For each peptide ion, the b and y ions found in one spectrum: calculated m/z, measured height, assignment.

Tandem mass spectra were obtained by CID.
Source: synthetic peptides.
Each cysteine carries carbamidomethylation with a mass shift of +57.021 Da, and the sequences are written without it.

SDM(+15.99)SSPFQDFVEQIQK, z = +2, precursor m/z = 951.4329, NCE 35
275.171 1 <y(2)>
350.102 3 <b(3)>
388.255 4 <y(3)>
437.134 2 <b(4)>
516.314 8 <y(4)>
524.166 7 <b(5)>
621.218 1 <b(6)>
641.327 1 <y(10)(2+)>
645.357 22 <y(5)>
689.854 5 <y(11)(2+)>
733.370 5 <y(12)(2+)>
744.425 10 <y(6)>
768.287 3 <b(7)>
776.886 1 <y(13)(2+)>
850.403 11 <y(14)(2+)>
891.493 13 <y(7)>
896.345 5 <b(8)>
907.917 1 <y(15)(2+)>
1006.520 18 <y(8)>
1011.372 5 <b(9)>
1134.579 12 <y(9)>
1158.441 4 <b(10)>
1257.509 13 <b(11)>
1281.647 4 <y(10)>
1378.700 100 <y(11)>
1386.552 7 <b(12)>
1465.732 11 <y(12)>
1514.610 7 <b(13)>
1552.764 8 <y(13)>
1627.694 9 <b(14)>
1699.800 1 <y(14)>
1755.753 8 <b(15)>

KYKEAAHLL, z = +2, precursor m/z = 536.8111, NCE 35
227.145 1 <y(4)(2+)>
245.186 8 <y(2)>
275.155 3 <b(4)(2+)>
292.166 7 <b(2)>
310.674 1 <b(5)(2+)>
327.184 1 <y(6)(2+)>
346.192 1 <b(6)(2+)>
382.245 6 <y(3)>
391.232 2 <y(7)(2+)>
414.722 22 <b(7)(2+)>
420.261 3 <b(3)>
453.282 6 <y(4)>
471.264 100 <b(8)(2+)>
472.764 13 <y(8)(2+)>
524.319 5 <y(5)>
549.303 1 <b(4)>
620.340 3 <b(5)>
653.362 8 <y(6)>
691.377 6 <b(6)>
781.457 14 <y(7)>
828.436 16 <b(7)>
941.520 1 <b(8)>
944.520 21 <y(8)>

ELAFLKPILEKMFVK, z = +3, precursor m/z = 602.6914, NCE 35
197.128 4 <y(3)(2+)>
243.134 8 <b(2)>
246.181 2 <y(2)>
262.649 1 <y(4)(2+)>
314.171 2 <b(3)>
326.696 5 <y(5)(2+)>
391.217 4 <y(6)(2+)>
393.250 3 <y(3)>
400.239 1 <b(7)(2+)>
447.760 11 <y(7)(2+)>
461.239 3 <b(4)>
504.302 3 <y(8)(2+)>
513.323 3 <b(9)(2+)>
524.290 16 <y(4)>
552.828 10 <y(9)(2+)>
574.324 9 <b(5)>
577.845 2 <b(10)(2+)>
641.892 1 <b(11)(2+)>
652.385 11 <y(5)>
673.417 27 <y(11)(2+)>
702.419 1 <b(6)>
707.412 1 <b(12)(2+)>
746.952 43 <y(12)(2+)>
780.947 1 <b(13)(2+)>
781.428 20 <y(6)>
782.470 100 <y(13)(2+)>
799.471 1 <b(7)>
830.481 10 <b(14)(2+)>
894.512 17 <y(7)>
912.555 3 <b(8)>
1007.596 4 <y(8)>
1025.639 1 <b(9)>
1104.649 7 <y(9)>
1154.682 2 <b(10)>
1232.744 1 <y(10)>
1345.828 1 <y(11)>

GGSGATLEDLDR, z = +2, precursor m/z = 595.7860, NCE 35
175.119 3 <y(1)>
202.082 2 <b(3)>
259.104 2 <b(4)>
290.146 11 <y(2)>
330.141 14 <b(5)>
403.230 13 <y(3)>
431.188 11 <b(6)>
431.219 11 <y(7)(2+)>
466.738 1 <y(8)(2+)>
495.249 3 <y(9)(2+)>
518.257 37 <y(4)>
538.765 20 <y(10)(2+)>
544.273 19 <b(7)>
567.275 3 <y(11)(2+)>
647.299 83 <y(5)>
673.315 11 <b(8)>
760.384 68 <y(6)>
788.342 6 <b(9)>
861.431 100 <y(7)>
901.426 8 <b(10)>
932.468 12 <y(8)>
989.490 10 <y(9)>
1016.453 6 <b(11)>
1076.522 1 <y(10)>

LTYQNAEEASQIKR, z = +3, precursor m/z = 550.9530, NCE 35
175.119 1 <y(1)>
215.139 9 <b(2)>
272.682 1 <y(4)(2+)>
303.214 1 <y(2)>
316.198 1 <y(5)(2+)>
351.716 2 <y(6)(2+)>
378.202 1 <b(3)>
416.238 2 <y(7)(2+)>
416.298 2 <y(3)>
480.759 4 <y(8)(2+)>
506.261 1 <b(4)>
516.278 4 <y(9)(2+)>
573.299 15 <y(10)(2+)>
620.304 1 <b(5)>
631.389 1 <y(5)>
637.328 14 <y(11)(2+)>
691.341 1 <b(6)>
702.426 1 <y(6)>
718.860 100 <y(12)(2+)>
738.870 1 <b(13)(2+)>
769.384 41 <y(13)(2+)>
820.384 1 <b(7)>
831.468 1 <y(7)>
949.426 1 <b(8)>
960.511 1 <y(8)>
1020.463 1 <b(9)>
1031.548 1 <y(9)>
1145.591 1 <y(10)>
1235.554 1 <b(11)>
1273.650 1 <y(11)>
1348.638 1 <b(12)>

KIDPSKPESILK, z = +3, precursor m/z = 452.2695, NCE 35
147.113 2 <y(1)>
187.144 1 <y(3)(2+)>
227.637 1 <b(4)(2+)>
242.186 1 <b(2)>
260.197 1 <y(2)>
271.153 1 <b(5)(2+)>
295.181 1 <y(5)(2+)>
335.200 1 <b(6)(2+)>
343.708 16 <y(6)(2+)>
357.213 21 <b(3)>
373.281 1 <y(3)>
383.727 1 <b(7)(2+)>
407.755 3 <y(7)(2+)>
448.248 1 <b(8)(2+)>
454.266 1 <b(4)>
460.313 2 <y(4)>
491.764 1 <b(9)(2+)>
499.798 100 <y(9)(2+)>
541.298 4 <b(5)>
548.306 5 <b(10)(2+)>
557.311 13 <y(10)(2+)>
589.356 1 <y(5)>
604.848 6 <b(11)(2+)>
613.853 30 <y(11)(2+)>
669.393 4 <b(6)>
686.408 16 <y(6)>
766.446 1 <b(7)>
814.503 1 <y(7)>
895.488 1 <b(8)>
901.535 1 <y(8)>
982.520 1 <b(9)>
998.588 1 <y(9)>
1095.604 1 <b(10)>
1113.615 1 <y(10)>

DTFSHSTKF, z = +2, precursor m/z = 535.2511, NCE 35
166.086 18 <y(1)>
217.082 13 <b(2)>
294.181 100 <y(2)>
338.140 1 <b(6)(2+)>
353.680 17 <y(6)(2+)>
364.150 1 <b(3)>
395.229 14 <y(3)>
427.214 64 <y(7)(2+)>
451.182 2 <b(4)>
452.712 95 <b(8)(2+)>
477.738 87 <y(8)(2+)>
482.261 36 <y(4)>
588.241 11 <b(5)>
619.320 18 <y(5)>
675.273 12 <b(6)>
706.352 51 <y(6)>
776.321 48 <b(7)>
853.420 16 <y(7)>
904.416 32 <b(8)>
954.468 1 <y(8)>